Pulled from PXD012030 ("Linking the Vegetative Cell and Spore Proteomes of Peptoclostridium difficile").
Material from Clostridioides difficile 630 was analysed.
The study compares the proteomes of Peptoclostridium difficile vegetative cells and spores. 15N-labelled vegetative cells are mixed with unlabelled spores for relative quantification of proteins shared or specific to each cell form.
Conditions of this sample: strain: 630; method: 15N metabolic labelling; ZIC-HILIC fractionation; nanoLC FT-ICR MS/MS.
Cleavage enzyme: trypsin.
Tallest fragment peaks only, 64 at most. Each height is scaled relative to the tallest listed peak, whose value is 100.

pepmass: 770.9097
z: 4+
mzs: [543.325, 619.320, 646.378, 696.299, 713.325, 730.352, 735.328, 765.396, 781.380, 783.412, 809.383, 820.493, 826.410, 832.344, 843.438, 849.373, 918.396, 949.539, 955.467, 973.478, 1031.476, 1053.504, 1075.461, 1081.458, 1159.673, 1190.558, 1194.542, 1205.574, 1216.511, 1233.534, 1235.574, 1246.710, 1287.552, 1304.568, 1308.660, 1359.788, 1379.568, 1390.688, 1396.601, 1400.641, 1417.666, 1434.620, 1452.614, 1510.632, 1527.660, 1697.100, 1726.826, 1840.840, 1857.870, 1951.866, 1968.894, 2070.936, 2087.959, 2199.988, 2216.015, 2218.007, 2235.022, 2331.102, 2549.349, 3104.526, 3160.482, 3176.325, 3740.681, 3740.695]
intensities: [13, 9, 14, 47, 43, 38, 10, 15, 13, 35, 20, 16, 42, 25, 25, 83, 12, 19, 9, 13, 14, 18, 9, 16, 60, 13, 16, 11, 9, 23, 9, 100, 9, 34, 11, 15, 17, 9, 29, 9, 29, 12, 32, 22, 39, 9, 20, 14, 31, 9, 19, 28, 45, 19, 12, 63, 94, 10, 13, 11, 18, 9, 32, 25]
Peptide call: FEAALPLYGHEINEHISPIEGGLSIFVK
Certainty: 60%
Labelled peaks: y8 at 820.49, y9 +E at 949.54, y11 +PI at 1159.67, y12 +S at 1246.71, y13 +I at 1359.79, y23 at 2549.35